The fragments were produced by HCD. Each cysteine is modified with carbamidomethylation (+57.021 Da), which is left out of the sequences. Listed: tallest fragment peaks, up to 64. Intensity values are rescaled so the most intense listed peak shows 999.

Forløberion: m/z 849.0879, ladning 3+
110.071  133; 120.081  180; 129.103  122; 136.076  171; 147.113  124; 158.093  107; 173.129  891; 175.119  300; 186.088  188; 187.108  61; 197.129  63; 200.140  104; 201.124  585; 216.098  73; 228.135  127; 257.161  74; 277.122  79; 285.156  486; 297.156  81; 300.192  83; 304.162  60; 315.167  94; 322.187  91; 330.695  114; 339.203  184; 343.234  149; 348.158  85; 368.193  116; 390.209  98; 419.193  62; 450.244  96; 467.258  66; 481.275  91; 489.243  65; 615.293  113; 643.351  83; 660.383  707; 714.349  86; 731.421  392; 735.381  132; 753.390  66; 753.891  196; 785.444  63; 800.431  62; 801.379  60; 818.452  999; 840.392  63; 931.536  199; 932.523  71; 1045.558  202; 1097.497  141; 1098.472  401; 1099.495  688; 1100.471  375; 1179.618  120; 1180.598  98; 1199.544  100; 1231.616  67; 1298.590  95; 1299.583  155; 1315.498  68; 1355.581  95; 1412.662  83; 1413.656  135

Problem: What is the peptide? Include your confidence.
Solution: SIVSYNHLGNNDGENLSAPLQFR
Reliability: 0.99

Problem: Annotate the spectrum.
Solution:
ion	m/z
imm(H)	110.071
imm(F)	120.081
imm(Y)	136.076
y_1-NH3	158.093
a_2	173.129
y_1	175.119
internal VS	187.108
internal NL-CO	200.140
b_2	201.124
internal NL	228.135
internal LGN	285.156
internal NLS-H2O	297.156
b_3	300.192
internal NLS	315.167
y_2	322.187
y_5++	330.695
internal PLQ	339.203
y_3	450.244
y_5-NH3	643.351
y_5	660.383
y_6	731.421
y_7	818.452
y_8	931.536

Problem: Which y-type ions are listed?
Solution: y1, y2, y3, y5, y6, y7 and y8.